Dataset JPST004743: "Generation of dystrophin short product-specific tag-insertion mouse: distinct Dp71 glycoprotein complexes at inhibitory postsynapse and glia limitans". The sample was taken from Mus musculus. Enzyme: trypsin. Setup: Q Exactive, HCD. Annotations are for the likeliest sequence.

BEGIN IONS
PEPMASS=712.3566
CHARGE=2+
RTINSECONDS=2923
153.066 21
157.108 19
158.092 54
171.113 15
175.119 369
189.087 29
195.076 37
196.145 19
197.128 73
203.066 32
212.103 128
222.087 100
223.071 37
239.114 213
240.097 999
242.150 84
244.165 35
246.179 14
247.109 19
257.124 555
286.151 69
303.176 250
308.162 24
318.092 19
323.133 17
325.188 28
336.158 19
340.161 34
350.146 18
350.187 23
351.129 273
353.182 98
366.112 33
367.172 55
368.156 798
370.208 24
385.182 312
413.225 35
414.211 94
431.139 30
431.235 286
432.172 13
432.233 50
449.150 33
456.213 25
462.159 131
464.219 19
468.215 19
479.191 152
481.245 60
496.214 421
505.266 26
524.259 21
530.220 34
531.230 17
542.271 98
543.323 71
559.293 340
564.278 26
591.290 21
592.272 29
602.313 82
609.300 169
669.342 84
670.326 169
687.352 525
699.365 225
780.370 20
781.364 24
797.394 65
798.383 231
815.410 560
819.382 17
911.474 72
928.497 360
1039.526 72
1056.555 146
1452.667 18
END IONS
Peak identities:
| m/z | ion |
|---|---|
| 175.119 | y1 +R |
| 303.176 | y2 +Q |
| 431.235 | y3 +Q |
| 559.293 | y4 +Q |
| 687.352 | y5 +Q |
| 815.410 | y6 +Q |
| 928.497 | y7 +L |
| 1056.555 | y8 +Q |
| 240.097 | b2 +(pyro)-QQ |
| 368.156 | b3 +Q |
| 496.214 | b4 +Q |
| 609.300 | b5 +L |
| 157.108 | y1-H2O |
| 158.092 | y1-NH3 |
| 286.151 | y2-NH3 |
| 413.225 | y3-H2O |
| 414.211 | y3-NH3 |
| 542.271 | y4-NH3 |
| 670.326 | y5-NH3 |
| 798.383 | y6-NH3 |
| 911.474 | y7-NH3 |
| 1039.526 | y8-NH3 |
| 222.087 | b2-H2O |
| 223.071 | b2-NH3 |
| 350.146 | b3-H2O |
| 351.129 | b3-NH3 |
| 479.191 | b4-NH3 |
| 591.290 | b5-H2O |
| 592.272 | b5-NH3 |
| 212.103 | a2 |
| 340.161 | a3 |
| 242.150 | int QL |
| 257.124 | int QQ |
| 370.208 | int QQL |
| 385.182 | int QQQ |
Matches:
1. (pyro)-QQQQLQQQQQR - 99%
Molecular formula: C57H94N22O21
Monoisotopic mass: 1422.6964 Da